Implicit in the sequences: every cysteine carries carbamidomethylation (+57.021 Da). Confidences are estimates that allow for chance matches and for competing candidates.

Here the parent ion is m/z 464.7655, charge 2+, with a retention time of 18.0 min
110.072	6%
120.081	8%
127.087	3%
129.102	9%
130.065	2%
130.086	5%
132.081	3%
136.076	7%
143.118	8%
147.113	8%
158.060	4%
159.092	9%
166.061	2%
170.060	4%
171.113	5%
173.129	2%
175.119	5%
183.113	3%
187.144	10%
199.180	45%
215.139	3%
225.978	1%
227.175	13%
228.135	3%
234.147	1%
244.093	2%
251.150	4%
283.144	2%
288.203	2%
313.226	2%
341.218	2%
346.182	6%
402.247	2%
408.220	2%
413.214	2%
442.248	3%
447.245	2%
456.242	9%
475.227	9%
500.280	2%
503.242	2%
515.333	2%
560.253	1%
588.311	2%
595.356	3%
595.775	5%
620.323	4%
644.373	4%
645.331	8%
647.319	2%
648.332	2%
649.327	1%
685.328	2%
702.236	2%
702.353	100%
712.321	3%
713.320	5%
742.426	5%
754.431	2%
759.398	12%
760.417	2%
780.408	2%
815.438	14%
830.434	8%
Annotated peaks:
175.119,y1+
199.180,a2+
227.175,b2+
228.135,int(LGG)
313.226,a4+
341.218,b4+
346.182,y3+
408.220,y8++
475.227,y4+
588.311,y5+
645.331,y6+
685.328,y7-NH3+
702.353,y7+
815.438,y8+
Best hit: LLGGIEGNR
Confidence in the match: high
Mods: none; Elemental formula: C39H69N13O13; Monoisotopic mass: 927.5138 Da; Matched intensity: 52%; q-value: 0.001; Precursor neutral mass: 927.516 Da; Residues whose order the peaks leave open: G7-N8
Probably mixed in: VADELLNR (2+, m/z 465.26): b2+ 171.113, y3+ 402.247, y4+ 515.333, y5+ 644.373, y6+ 759.398, y7+ 830.434

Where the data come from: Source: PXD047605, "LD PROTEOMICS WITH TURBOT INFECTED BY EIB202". This sample is of Scophthalmus maximus origin. Sample conditions: material: liver lipid droplets; time: 48 hours post-injection; treatment: PBS injection (control). Proteins were cut into peptides with trypsin. Instrument: Q Exactive HF; fragmentation: HCD.